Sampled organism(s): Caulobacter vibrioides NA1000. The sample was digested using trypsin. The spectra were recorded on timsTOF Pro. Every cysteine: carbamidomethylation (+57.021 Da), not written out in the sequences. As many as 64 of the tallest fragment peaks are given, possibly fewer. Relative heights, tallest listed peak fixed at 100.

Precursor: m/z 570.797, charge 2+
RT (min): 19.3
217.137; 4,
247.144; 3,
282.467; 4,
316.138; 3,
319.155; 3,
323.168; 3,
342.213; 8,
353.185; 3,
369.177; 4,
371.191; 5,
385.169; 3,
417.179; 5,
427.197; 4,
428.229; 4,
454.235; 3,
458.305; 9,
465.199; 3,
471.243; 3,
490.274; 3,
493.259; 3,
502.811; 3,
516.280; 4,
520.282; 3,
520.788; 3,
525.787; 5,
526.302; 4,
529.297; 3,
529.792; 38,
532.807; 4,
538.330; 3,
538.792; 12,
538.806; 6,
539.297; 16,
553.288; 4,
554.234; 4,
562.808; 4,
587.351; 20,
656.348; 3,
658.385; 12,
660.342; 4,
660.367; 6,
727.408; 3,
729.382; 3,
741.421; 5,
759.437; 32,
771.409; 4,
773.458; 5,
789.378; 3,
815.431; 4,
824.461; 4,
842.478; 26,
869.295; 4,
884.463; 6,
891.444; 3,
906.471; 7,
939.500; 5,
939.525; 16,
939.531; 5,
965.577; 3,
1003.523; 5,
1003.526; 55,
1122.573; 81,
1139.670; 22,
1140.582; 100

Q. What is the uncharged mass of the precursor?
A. The calculation (m/z − 1.00728) × 2 returns 1139.579 Da.

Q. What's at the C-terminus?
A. Arginine, written R.

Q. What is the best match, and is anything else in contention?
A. HPM(+15.99)TAEVALR (confidence 0.99)

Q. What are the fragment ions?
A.
342.213 → y3-NH3
427.197 → b8^2
458.305 → y4
493.259 → y9-H2O^2
538.792 → p-CH4SO^2
539.297 → p-CH4SO^2 M+1
554.234 → b5
587.351 → y5
658.385 → y6
741.421 → y7-H2O
759.437 → y7
842.478 → y8-CH4SO
906.471 → y8
939.525 → y9-CH4SO
1003.523 → y9
1140.582 → p

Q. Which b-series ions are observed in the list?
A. b5 and b8.

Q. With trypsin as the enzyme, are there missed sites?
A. No.